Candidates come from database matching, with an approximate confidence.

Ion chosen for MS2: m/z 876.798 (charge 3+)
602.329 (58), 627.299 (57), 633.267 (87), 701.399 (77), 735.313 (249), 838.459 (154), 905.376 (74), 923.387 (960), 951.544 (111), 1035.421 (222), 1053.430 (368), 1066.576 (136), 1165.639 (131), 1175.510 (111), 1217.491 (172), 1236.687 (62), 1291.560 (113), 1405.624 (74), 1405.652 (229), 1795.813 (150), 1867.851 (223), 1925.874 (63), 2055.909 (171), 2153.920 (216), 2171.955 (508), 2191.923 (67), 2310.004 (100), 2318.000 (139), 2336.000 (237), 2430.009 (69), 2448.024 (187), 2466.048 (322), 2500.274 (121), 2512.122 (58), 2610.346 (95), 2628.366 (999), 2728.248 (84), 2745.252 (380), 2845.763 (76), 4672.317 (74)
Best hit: KSQIFSTAADNQTAVDIHVLQGER [0.90]
Formula: C112H182N34O39
Calculated monoisotopic mass: 2627.3303 Da
Cleavages seen: 8 of 23
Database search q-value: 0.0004
Protein: Chaperone protein DnaK (dnaK, Q182E8)
Residues: 394-417
Assignments:
- 602.33: y5
- 701.40: y6
- 838.46: y7
- 951.54: y8
- 1066.58: y9
- 1165.64: y10
- 1236.69: y11
- 2500.27: y23
- 2628.37: parent

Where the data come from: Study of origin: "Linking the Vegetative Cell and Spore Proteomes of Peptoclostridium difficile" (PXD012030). Sample source (organism): Clostridioides difficile 630. Bead-beating lysis, reduction/alkylation, Lys-C/trypsin digestion, C18 desalting, ZIC-HILIC fractionation into 10 fractions; nanoLC C18 (120 min gradient) on Apex Ultra 7 T FT-ICR, data-dependent MS/MS; 15N metabolic labelling of vegetative cells. Proteolysis: trypsin.